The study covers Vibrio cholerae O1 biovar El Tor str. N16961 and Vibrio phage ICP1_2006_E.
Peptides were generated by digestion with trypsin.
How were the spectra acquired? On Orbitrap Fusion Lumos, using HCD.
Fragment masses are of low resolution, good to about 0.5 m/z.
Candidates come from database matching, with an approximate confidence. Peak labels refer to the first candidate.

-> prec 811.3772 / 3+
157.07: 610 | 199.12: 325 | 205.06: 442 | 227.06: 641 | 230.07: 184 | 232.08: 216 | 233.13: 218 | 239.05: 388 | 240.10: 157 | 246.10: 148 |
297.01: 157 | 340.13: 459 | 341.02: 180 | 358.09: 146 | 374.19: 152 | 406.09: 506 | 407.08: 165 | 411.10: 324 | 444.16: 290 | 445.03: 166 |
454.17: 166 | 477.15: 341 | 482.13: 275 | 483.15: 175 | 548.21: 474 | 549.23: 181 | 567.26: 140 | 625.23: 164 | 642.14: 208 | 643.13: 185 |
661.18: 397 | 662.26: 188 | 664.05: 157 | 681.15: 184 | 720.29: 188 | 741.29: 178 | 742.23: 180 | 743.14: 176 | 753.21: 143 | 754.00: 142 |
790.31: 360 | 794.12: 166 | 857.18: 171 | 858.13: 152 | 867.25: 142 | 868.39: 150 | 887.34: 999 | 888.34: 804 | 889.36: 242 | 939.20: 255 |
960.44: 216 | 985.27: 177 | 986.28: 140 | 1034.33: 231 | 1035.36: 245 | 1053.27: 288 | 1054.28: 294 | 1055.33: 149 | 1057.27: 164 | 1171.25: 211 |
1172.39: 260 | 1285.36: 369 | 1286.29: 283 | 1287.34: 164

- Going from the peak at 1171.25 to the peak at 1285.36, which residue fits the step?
  The residue mass of asparagine (N) is 114.04, which matches the gap of 114.11.

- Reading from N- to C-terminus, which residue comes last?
  Lysine, written K.

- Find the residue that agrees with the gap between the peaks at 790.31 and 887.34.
  Difference 97.03, in line with proline (P) (residue mass 97.05).

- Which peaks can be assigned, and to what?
  y2 at 246.10, y3 at 406.09, y4 at 477.15, y4++ at 239.05, y5 at 548.21, y6 at 661.18, y7 at 790.31, y8 at 887.34, y8++ at 444.16, y9 at 1034.33, b2 at 233.13, b6 at 742.23, b7 at 857.18, b8 at 985.27, b10 at 1171.25, b11 at 1285.36, a2 at 205.06, y3 isotope at 407.08, y5 isotope at 549.23, y6 isotope at 662.26, b8 isotope at 986.28, b11 isotope at 1286.29

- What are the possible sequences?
  TMGEWHDQADNIFPELAAC[Carbamidomethyl]VK
Confidence: 0.99

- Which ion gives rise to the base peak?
  Identity of m/z 887.34: y8 - the last 8 residues (PELAACVK), charge 1+.